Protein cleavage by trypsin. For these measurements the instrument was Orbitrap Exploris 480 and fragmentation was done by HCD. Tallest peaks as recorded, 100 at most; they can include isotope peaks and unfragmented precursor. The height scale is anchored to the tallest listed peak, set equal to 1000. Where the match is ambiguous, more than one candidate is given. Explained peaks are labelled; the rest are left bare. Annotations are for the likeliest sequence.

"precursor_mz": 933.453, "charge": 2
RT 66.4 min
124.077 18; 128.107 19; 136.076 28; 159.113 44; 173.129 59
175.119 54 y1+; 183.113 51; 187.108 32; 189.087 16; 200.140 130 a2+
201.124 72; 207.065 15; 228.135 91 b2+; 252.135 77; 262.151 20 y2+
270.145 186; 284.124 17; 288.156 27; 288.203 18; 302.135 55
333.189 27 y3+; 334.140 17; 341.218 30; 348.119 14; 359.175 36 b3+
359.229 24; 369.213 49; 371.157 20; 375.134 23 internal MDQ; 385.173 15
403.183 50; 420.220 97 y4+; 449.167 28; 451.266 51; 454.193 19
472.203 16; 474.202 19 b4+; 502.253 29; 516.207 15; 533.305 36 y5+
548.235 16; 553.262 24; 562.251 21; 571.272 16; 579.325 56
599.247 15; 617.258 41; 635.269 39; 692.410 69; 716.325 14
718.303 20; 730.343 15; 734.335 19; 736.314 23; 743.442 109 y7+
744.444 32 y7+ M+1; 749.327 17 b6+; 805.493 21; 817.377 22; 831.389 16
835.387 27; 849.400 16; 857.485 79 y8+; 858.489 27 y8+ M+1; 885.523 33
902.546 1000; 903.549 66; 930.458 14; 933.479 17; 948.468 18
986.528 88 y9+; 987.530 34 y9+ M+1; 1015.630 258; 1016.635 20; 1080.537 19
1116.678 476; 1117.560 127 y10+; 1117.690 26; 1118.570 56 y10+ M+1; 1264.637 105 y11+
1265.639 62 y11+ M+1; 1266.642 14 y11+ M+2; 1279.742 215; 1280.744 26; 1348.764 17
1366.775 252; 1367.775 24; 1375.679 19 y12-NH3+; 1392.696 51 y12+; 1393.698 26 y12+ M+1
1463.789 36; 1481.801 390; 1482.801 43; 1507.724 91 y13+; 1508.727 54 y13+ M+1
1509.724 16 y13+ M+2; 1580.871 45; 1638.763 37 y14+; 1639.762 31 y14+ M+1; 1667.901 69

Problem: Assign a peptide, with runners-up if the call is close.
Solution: NLMDQFMENPLLSASR (near certain, 99%)

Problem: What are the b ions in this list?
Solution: b2, b3, b4 and b6.

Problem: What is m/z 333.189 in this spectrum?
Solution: At m/z 333.189: y3+, corresponding to the last 3 residues (ASR), charge 1+.